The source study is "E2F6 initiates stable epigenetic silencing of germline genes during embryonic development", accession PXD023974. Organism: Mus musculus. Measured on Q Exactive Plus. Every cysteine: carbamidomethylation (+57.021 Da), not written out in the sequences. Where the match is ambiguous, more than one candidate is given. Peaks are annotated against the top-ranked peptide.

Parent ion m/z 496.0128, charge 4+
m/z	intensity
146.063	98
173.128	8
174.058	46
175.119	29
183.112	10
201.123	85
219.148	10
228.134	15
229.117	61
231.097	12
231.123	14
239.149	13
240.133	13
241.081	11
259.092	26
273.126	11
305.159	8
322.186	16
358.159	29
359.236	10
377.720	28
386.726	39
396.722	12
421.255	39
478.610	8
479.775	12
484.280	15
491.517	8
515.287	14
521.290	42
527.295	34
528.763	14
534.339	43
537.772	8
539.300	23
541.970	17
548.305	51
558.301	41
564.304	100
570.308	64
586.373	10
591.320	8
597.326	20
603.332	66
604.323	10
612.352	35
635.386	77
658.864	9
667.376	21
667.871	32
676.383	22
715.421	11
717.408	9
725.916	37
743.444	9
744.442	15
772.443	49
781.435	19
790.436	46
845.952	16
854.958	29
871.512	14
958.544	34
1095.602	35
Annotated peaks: 146.063 (a1), 201.123 (int VE-28), 635.386 (y5), 603.332 (y15^3), 570.308 (y14^3), 229.117 (int VE), 548.305 (y9^2), 772.443 (y6), 174.058 (b1), 790.436 (y13^2), 534.339 (y4), 421.255 (y3), 386.726 (y6^2), 725.916 (y12^2), 612.352 (y10^2), 1095.602 (y9), 958.544 (y8), 527.295 (y13^3), 667.871 (y11-17^2), 854.958 (y14^2), 175.119 (y1), 358.159 (int VEE), 377.720 (y6-18^2), 259.092 (int EE), 539.300 (y9-18^2), 676.383 (y11^2), 667.376 (y11-18^2), 781.435 (y13-18^2), 845.952 (y14-18^2), 322.186 (y2), 484.280 (y12^3), 228.134 (int VQ), 871.512 (y7), 479.775 (y8^2), 231.097 (int EE-28), 273.126 (b2), 241.081 (int EE-18), 717.408 (y12-17^2), 305.159 (y2-17)
Best match: [+42.0106]-MVEEVQKHSVHTLVFR
Estimated confidence: 99%
Molecular formula: C88H141N25O25S; Monoisotopic mass: 1980.0251 Da; Error: -1.5 ppm; Protein: Pleiotropic regulator 1 (Plrg1, Q922V4); Organism: Mus musculus; Measured neutral mass: 1980.022 Da; Residues the ladder does not order: none